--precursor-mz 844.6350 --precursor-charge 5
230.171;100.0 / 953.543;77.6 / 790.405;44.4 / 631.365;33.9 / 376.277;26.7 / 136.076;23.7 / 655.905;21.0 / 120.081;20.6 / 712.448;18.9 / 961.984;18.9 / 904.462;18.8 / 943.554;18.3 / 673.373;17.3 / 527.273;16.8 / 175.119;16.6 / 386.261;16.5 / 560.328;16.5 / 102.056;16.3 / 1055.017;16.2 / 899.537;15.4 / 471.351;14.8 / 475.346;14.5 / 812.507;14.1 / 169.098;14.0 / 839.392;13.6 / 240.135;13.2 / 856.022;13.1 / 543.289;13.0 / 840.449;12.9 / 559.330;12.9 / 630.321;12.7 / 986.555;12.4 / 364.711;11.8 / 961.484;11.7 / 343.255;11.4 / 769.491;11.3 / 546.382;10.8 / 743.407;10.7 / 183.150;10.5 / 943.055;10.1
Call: [+229.1629]-ISENYS[+79.9663]DK[+229.1629]SDVENADESSSSILK[+229.1629]PLISPAAER (75%) or [+229.1629]-ISENYSDK[+229.1629]S[+79.9663]DVENADESSSSILK[+229.1629]PLISPAAER (25%)
These differ only in where the modification sits.
Labelled peaks, taking the likeliest candidate: 175.119 (y(1)), 543.289 (y(5)), 630.321 (y(6)), 743.407 (y(7)), 953.543 (y(9)), 655.905 (y(10)++), 712.448 (y(11)++), 812.507 (y(13)++), 856.022 (y(14)++), 899.537 (y(15)++), 943.055 (y(16)++), 343.255 (b(1)), 559.330 (b(3)), 673.373 (b(4)), 839.392 (b(10)++), 790.405 (b(10)-H3PO4++), 904.462 (b(12)-H3PO4++), 961.484 (b(13)-H3PO4++), 169.098 (internal PA), 240.135 (internal PAA), 471.351 (internal LK[+229.1629]), 560.328 (internal DK[+229.1629]S), 102.056 (Imm-E), 136.076 (Imm-Y), 230.171 (tag ion), 943.554 (y(16)++ M+1), 961.984 (b(13)-H3PO4++ M+1)

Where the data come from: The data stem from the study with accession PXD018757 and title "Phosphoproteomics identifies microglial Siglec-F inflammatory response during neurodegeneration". The sample is from Mus musculus. Experimental condition: method: TMT labelled, phosphopeptide enrichment, LC-MS/MS. The protease here was trypsin. Peptide fragmentation: HCD.